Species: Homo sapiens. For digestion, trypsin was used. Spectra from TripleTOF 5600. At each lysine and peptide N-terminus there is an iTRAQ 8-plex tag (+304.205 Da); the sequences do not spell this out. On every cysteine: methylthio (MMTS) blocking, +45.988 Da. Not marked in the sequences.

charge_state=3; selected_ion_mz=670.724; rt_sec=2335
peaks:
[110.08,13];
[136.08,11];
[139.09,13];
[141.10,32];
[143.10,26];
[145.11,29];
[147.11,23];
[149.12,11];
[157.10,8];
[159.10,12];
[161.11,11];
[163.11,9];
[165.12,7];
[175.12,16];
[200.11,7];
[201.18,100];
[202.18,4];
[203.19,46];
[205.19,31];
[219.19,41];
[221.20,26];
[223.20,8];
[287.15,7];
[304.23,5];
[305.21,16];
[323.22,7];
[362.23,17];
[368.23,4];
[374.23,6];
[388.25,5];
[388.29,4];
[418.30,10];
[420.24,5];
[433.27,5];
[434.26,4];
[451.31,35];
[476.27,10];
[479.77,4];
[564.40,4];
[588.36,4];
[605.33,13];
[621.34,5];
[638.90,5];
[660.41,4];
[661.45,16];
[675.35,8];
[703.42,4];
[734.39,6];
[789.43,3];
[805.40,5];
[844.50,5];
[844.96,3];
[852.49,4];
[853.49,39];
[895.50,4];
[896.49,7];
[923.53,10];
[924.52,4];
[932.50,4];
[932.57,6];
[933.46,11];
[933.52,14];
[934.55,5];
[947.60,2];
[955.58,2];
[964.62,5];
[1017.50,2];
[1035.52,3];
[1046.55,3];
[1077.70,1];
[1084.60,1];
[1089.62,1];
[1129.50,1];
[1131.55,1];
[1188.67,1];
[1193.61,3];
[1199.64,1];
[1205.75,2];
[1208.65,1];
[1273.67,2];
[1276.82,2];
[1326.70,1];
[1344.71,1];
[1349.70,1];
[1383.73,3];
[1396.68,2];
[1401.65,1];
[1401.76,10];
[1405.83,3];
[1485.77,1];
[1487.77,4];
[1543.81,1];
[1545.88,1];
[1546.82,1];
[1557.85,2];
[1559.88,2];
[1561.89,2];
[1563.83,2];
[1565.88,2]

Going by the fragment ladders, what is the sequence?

From precursor m/z 670.724 and charge 3+, the neutral mass comes to 2009.150 Da.

The y ions, taken from the C-terminus, build up from water plus a proton (19.018):
y1 451.31: +432.29 = K(+304.21)
y2 564.40: +113.09 = L/I
y3 661.45: +97.05 = P
y5 964.62: +303.17 = a gap that fits F + R (order open)
y6 1077.70: +113.08 = L/I
y7 1205.75: +128.05 = Q
y9 1405.83: +200.08 = a gap that fits A + E (order open)
The whole peptide (MH+) lies 604.33 above the last y ion, matching a gap that fits H + Y, or N + W, after taking off the terminal +304.21 (order open)

We read the b series from the N-terminus, starting from a proton (1.007):
b1 362.23: +361.22 = G with the terminal +304.21
b2 476.27: +114.04 = N
b3 605.33: +129.06 = E
b5 805.40: +200.07 = a gap that fits A + E (order open)
b6 933.46: +128.06 = Q
b7 1046.55: +113.09 = L/I
b8 1193.61: +147.06 = F
b9 1349.70: +156.09 = R
Between the last b ion and the whole peptide (MH+ - H2O): 642.45 = a gap that this step does not resolve

That gives GNE<gap 200.07>QLFRPLK; these steps do not settle the rest. Leu and Ile weigh the same, so both are written L.

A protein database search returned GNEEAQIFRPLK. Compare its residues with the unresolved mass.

EA accounts for the 200.07 gap (calc. 200.080).
The whole peptide comes to 2009.152 Da, against 2009.150 measured.

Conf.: 99%
What each peak is:
* 451.31 = y1
* 564.40 = y2
* 661.45 = y3
* 964.62 = y5
* 1077.70 = y6
* 1205.75 = y7
* 1276.82 = y8
* 638.90 = y8 2+
* 1405.83 = y9
* 703.42 = y9 2+
* 362.23 = b1
* 476.27 = b2
* 605.33 = b3
* 805.40 = b5
* 933.46 = b6
* 1046.55 = b7
* 1193.61 = b8
* 1349.70 = b9
* 675.35 = b9 2+
* 1559.88 = b11
* 947.60 = y5-NH3
* 305.21 = cleaved tag